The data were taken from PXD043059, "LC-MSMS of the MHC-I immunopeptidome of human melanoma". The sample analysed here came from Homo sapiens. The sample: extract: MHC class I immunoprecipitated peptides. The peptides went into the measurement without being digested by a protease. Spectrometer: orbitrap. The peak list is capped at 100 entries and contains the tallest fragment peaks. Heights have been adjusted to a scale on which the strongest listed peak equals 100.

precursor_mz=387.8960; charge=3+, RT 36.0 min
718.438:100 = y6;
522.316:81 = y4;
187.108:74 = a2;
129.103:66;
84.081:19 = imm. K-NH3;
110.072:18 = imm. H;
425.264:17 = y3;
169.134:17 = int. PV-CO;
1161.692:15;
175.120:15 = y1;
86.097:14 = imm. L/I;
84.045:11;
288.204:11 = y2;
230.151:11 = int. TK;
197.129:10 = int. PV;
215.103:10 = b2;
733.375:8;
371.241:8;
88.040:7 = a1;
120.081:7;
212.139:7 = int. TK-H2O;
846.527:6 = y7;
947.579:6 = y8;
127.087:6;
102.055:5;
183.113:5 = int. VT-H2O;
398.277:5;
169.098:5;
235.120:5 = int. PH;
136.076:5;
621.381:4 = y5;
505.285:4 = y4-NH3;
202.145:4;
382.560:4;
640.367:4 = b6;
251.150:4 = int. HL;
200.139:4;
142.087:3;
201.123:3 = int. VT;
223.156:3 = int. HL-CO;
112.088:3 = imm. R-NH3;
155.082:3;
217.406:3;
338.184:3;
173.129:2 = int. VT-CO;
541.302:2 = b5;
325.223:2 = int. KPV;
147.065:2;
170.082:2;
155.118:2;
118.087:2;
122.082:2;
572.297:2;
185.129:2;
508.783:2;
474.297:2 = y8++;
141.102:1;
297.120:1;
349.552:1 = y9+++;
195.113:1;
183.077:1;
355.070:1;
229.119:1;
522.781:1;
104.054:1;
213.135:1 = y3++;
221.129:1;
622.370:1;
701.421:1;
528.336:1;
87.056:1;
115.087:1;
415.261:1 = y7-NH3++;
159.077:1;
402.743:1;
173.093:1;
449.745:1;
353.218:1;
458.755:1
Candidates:
1) DVTKPVPHLR (prob. 99%)
Formula: C52H88N16O14
Precursor mass error: -0.4 ppm
Share of listed intensity explained: 70%
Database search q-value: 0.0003
Source protein: Cyclin-dependent kinase 2 (CDK2, P24941)
Protein positions: 288-297